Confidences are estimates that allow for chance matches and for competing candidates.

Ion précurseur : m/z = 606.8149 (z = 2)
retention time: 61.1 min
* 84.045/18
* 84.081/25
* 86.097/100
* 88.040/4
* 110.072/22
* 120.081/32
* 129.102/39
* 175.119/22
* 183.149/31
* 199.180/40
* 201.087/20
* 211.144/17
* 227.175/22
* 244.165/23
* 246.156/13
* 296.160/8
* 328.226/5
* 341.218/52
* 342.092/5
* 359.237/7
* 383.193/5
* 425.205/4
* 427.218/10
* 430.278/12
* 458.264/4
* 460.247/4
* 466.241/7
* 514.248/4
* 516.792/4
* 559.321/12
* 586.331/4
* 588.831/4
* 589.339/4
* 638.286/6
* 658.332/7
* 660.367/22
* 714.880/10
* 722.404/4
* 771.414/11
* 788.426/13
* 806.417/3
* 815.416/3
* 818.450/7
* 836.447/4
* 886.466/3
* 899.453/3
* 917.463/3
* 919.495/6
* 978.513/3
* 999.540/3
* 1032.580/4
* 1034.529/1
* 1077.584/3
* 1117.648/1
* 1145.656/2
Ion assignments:
175.12 y1 +R
246.16 y2 +A
359.24 y3 +L
430.28 y4 +A
559.32 y5 +E
660.37 y6 +T
788.43 y7 +Q
917.46 y8 +E
296.16 b3 +[Gln->pyro-Glu]-QLA
425.21 b4 +E
899.45 y8-H2O
84.05 a1
86.10 L/I immonium
Leading candidate: [Gln->pyro-Glu]-QLAEQTEALAR
Confidence in the match: 99%
Mods: cyclisation to pyroglutamate on the N-terminus
Monoisotopic mass: 1211.6146 Da
Precursor error: +0.5 ppm
Explained intensity: 34%
Protein's organism: Mus musculus
Stretches of unproven order: Q1-A3
Looks chimeric with: IITPLNKDHIPITDSPVVVQQHMLPPK, 5+, precursor 606.94. Ions: b2 227.18, y2 244.17, y3 341.22, y6 722.40, y8 978.51, b9 1032.58, y9 1077.58

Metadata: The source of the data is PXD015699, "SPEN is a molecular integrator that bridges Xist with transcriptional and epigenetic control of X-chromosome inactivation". The biological source of the sample is Mus musculus. The protease used was trypsin. MS instrument: Q Exactive HF-X | fragmentation: HCD.